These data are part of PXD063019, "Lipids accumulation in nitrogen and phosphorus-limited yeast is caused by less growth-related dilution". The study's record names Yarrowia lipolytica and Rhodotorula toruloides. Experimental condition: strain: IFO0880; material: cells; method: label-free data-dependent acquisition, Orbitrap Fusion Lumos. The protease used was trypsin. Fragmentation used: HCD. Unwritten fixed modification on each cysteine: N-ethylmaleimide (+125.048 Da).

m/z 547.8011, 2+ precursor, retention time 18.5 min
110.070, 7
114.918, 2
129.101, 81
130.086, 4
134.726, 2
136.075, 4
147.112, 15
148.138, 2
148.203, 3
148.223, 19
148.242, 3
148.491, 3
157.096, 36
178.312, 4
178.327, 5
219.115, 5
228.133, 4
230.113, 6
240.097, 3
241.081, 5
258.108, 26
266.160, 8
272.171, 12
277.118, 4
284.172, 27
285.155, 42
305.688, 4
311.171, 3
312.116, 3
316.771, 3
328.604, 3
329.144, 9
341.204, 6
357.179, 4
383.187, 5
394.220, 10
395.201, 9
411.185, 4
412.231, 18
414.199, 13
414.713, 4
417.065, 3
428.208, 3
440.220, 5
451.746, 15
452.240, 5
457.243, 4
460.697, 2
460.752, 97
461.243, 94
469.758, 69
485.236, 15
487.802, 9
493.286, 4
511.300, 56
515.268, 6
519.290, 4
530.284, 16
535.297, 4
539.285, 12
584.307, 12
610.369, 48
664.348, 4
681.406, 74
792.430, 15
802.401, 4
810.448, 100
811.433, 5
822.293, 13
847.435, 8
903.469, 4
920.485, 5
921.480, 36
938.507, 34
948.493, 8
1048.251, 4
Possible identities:
1. GVQEAVVQHK | 99%
PTMs: none | Chemical formula: C47H79N15O15 | Monoisotopic mass: 1093.5880 Da | Mass error: -0.3 ppm | Backbone bonds with an ion: 9 of 9 | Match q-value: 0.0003 | Order taken from the database: none
Ions assigned: 110.070 (H immonium) | 129.101 (a2) | 130.086 (y1-NH3) | 147.112 (y1) | 157.096 (b2) | 228.133 (int VQ) | 230.113 (int QE-CO) | 240.097 (int QE-H2O) | 258.108 (int QE) | 266.160 (y2-H2O) | 284.172 (y2) | 285.155 (b3) | 305.688 (y5++) | 329.144 (int QEA) | 341.204 (y6++) | 357.179 (int VQE) | 394.220 (y3-H2O) | 395.201 (y3-NH3) | 412.231 (y3) | 414.199 (b4) | 457.243 (a5) | 460.752 (y8-H2O++) | 461.243 (y8-NH3++) | 469.758 (y8++) | 485.236 (b5) | 493.286 (y4-H2O) | 511.300 (y4) | 519.290 (y9++) | 539.285 (p-NH3++) | 584.307 (b6) | 610.369 (y5) | 681.406 (y6) | 810.448 (y7) | 811.433 (b8) | 921.480 (y8-NH3) | 938.507 (y8) | 948.493 (b9)